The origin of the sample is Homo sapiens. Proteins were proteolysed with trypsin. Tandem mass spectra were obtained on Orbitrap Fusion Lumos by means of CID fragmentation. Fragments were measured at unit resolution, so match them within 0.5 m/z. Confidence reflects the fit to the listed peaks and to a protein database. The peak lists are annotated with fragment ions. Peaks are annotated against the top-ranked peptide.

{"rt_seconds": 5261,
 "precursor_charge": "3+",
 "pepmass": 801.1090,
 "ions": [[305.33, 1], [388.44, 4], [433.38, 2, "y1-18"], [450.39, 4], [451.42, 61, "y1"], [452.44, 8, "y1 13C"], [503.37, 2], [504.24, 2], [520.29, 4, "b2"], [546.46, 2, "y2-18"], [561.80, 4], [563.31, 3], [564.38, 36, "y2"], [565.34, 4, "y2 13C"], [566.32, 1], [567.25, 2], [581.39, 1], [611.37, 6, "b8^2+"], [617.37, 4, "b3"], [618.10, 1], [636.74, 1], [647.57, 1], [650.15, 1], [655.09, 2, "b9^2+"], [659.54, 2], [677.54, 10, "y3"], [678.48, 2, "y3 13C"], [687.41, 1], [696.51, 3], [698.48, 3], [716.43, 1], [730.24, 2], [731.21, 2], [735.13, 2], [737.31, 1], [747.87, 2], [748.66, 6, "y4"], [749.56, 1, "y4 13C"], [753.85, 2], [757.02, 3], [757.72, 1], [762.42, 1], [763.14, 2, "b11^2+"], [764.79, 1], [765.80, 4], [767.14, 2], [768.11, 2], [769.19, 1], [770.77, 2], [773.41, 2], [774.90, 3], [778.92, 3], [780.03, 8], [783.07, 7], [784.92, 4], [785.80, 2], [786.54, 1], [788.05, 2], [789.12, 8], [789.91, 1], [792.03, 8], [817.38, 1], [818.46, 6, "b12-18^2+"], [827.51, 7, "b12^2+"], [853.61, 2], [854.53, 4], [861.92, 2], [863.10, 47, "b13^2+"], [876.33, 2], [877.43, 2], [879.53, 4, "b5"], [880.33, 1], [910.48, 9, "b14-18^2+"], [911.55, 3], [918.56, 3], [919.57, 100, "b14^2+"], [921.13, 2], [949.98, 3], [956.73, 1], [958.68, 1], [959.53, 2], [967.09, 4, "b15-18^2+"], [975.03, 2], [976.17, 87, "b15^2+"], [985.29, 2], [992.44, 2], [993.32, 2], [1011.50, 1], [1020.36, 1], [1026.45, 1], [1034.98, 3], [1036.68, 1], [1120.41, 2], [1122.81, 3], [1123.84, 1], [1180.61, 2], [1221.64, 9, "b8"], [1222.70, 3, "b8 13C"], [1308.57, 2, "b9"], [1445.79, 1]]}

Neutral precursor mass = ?
The expression (m/z − 1.00728) × 3 evaluates to 2400.305 Da.

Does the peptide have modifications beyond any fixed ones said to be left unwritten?
Yes, record a TMTpro tag on the N-terminus and a TMTpro tag on K16.

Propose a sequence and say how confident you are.
[+304.2071]-NTPYVNEVSTDEALLK[+304.2071] (0.99)

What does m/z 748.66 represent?
It is y4 at m/z 748.66: the last 4 residues (ALLK), charge 1+.

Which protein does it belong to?
Centromere-associated protein E (CENPE, Q02224), residues 331 to 346.